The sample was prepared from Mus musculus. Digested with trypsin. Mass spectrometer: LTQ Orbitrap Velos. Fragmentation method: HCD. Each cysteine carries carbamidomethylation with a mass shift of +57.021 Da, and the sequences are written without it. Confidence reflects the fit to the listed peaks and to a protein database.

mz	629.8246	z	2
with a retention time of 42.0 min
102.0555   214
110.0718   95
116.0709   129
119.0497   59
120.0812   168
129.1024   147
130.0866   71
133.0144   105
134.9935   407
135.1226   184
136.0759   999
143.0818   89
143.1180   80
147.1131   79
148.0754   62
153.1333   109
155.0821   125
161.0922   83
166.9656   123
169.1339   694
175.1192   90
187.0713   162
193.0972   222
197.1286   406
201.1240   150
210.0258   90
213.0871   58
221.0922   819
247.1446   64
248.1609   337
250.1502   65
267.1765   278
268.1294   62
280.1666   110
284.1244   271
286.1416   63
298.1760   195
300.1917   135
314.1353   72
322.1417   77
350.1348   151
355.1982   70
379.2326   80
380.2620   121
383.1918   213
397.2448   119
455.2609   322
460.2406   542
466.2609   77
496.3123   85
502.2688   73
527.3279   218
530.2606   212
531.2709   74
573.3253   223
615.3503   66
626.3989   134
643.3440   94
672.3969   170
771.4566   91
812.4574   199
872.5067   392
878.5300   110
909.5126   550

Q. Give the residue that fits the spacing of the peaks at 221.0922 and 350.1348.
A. The spacing of 129.0426 matches glutamate (E), whose residue mass is 129.0426.

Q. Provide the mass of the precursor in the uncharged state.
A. 1257.635 Da, obtained as 2 × (m/z − 1.00728).

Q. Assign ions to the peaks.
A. immonium E (102.0555), immonium F (120.0812), y1-H2O (135.1226), immonium Y (136.0759), y1 (153.1333), a2 (193.0972), b2 (221.0922), y2-NH3 (250.1502), y2 (267.1765), int. GEV-H2O (268.1294), int. GEP (284.1244), int. GEV (286.1416), a3 (322.1417), b3 (350.1348), y3 (380.2620), int. PGEV (383.1918), y8++ (455.2609), y4 (527.3279), int. PGEVF (530.2606), y5 (626.3989), int. PGEVFI (643.3440), y7 (812.4574), y8 (909.5126)

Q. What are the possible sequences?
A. YGEPGEVFINK[Label:13C(6)]
Assignment confidence: near certain, 99%

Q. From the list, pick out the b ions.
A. b2 and b3.